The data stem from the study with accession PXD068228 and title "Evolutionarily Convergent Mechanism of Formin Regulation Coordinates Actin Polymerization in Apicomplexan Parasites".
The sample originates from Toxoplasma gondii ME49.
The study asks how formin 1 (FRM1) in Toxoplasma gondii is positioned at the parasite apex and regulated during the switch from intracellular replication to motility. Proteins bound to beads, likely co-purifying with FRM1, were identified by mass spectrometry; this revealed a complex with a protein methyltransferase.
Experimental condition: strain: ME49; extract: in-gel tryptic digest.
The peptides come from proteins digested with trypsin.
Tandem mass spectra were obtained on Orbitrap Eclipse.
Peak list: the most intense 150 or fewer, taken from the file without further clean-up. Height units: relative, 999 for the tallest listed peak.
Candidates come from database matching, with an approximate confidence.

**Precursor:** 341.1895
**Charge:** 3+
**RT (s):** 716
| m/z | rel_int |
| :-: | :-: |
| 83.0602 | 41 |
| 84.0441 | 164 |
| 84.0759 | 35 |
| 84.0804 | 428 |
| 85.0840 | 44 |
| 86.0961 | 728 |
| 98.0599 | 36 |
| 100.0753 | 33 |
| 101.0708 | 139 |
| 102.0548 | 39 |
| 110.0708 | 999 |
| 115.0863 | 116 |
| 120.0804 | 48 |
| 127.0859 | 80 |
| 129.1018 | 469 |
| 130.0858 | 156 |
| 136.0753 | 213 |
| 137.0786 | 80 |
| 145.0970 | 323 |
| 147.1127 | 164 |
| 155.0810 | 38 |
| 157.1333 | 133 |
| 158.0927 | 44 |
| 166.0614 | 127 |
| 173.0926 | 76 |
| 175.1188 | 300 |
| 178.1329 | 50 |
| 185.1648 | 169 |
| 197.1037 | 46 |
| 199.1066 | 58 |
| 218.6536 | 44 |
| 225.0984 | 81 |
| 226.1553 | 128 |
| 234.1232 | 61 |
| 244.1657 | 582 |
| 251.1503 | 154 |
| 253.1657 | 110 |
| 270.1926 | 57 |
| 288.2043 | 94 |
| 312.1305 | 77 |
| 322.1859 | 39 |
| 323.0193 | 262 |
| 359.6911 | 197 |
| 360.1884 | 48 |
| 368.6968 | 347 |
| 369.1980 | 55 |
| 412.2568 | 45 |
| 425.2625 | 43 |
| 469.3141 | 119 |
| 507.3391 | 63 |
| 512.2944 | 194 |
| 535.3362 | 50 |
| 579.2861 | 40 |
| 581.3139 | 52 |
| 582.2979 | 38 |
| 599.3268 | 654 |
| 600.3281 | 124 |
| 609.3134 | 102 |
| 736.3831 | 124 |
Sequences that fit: {"TAIHSSHLR": "99%"}
Chemical formula: C43H72N16O13 | Calculated mass: 1020.5465 Da | Cleavages seen: 7 of 8 | Species: Toxoplasma gondii | Measured neutral mass: 1020.547 Da
Annotation:
* 86.0961 = L/I immonium
* 110.0708 = H immonium
* 145.0970 = a2
* 155.0810 = b2-H2O
* 158.0927 = y1-NH3
* 173.0926 = b2
* 175.1188 = y1
* 197.1037 = int HS-CO
* 225.0984 = int HS
* 251.1503 = int IH
* 270.1926 = y2-H2O
* 288.2043 = y2
* 312.1305 = int HSS
* 322.1859 = int AIH
* 359.6911 = y6-H2O++
* 368.6968 = y6++
* 369.1980 = y6++ iso1
* 425.2625 = y3
* 512.2944 = y4
* 579.2861 = b6-H2O
* 581.3139 = y5-H2O
* 582.2979 = y5-NH3
* 599.3268 = y5
* 600.3281 = y5 iso1
* 736.3831 = y6